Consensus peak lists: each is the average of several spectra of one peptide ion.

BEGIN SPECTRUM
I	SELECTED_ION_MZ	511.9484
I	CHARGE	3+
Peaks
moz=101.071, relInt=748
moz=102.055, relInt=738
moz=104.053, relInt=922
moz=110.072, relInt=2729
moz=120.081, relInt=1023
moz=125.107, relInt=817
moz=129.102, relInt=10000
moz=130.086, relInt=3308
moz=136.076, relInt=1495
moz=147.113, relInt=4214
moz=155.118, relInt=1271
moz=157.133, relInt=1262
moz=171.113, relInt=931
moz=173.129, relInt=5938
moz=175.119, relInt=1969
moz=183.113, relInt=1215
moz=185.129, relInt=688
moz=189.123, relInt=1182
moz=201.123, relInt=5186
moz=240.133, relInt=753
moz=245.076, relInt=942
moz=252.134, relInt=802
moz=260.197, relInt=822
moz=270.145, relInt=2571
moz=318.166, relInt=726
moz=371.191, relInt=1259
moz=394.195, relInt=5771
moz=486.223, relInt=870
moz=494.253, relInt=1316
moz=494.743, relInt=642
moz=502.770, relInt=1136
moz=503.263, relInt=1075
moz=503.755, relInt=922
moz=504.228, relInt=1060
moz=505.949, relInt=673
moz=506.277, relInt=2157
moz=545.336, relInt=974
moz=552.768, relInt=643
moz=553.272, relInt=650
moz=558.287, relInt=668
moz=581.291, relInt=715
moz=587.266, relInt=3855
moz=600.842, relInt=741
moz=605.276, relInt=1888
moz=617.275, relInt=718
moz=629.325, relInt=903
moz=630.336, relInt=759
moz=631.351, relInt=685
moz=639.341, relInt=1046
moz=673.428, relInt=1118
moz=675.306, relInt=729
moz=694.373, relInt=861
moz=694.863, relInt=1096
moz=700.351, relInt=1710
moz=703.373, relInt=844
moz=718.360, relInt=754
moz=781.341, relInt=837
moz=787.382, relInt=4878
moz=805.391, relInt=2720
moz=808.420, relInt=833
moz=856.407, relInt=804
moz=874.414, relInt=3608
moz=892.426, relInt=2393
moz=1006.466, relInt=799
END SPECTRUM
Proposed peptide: KQETAATMKDVALK
Assignment confidence: confident
Molecular formula: C65H116N18O22S
Taxon: Escherichia coli
Order not shown by the fragments: E3-A5, T7-M8, V11-A12
Assigned peaks:
y1-H2O	129.102
y1	147.113
y1-NH3	130.086
parent-NH3(3+)	506.277
y6	673.428
y13-NH3(2+)	694.863
y12(2+)	639.341
b2-H2O(2+)	120.081
y5	545.336
immonium M	104.053
b6	629.325
b13(2+)	694.373
y13(2+)	703.373
y2	260.197
y12-H2O(2+)	630.336
b2-NH3	240.133
immonium Q	101.071
immonium E	102.055
parent-H2O(3+)	505.949
b5	558.287
b10(2+) 13C	553.272
b10(2+)	552.768

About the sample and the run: Sample: Escherichia coli. Fragmented using HCD.